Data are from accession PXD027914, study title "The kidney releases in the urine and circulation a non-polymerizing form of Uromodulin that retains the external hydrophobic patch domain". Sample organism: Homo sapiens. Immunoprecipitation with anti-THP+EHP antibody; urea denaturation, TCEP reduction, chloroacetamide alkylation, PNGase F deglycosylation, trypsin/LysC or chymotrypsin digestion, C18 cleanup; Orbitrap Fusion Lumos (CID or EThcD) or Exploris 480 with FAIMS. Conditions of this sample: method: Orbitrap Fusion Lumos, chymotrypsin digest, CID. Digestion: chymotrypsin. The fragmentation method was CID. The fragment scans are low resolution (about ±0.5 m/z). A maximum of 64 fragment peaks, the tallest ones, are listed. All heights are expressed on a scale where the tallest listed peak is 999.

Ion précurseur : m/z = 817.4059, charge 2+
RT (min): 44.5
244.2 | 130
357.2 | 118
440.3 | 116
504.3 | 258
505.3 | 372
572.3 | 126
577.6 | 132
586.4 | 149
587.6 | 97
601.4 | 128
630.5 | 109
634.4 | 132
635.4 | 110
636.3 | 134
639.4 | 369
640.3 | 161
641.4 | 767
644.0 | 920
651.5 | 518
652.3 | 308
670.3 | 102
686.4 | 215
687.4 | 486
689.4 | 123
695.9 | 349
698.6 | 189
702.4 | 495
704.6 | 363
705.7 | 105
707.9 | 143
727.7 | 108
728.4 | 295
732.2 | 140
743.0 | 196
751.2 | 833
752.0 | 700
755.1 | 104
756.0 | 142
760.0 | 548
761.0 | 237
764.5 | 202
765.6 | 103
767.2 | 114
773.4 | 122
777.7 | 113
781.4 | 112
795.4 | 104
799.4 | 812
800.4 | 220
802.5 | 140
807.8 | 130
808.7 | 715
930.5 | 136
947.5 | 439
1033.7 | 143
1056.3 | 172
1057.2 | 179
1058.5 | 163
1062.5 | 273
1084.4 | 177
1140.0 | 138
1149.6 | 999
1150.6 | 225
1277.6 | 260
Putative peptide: DQLKSDQSRLDSEL
Conf.: confident, 99%
Mods: none | Elemental formula: C66H112N20O28 | Calculated monoisotopic mass: 1632.7955 Da | Mass error: +1.1 ppm | Matched intensity: 39% | Bond coverage: 9 of 13 | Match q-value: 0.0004 | From protein: Keratin, type II cytoskeletal 1 (KRT1, P04264) | Protein positions: 243-256
Interpreted peaks: 244.2 b2 | 357.2 b3 | 572.3 b5 | 586.4 b10^2+ | 639.4 y11^2+ | 644.0 b11^2+ | 670.3 b6-NH3 | 687.4 b6 | 695.9 y12^2+ | 760.0 y13^2+ | 802.5 y7-NH3 | 808.7 precursor-H2O^2+ | 930.5 y8-NH3 | 947.5 y8 | 1058.5 b9 | 1062.5 y9 | 1149.6 y10 | 1150.6 y10 isotope | 1277.6 y11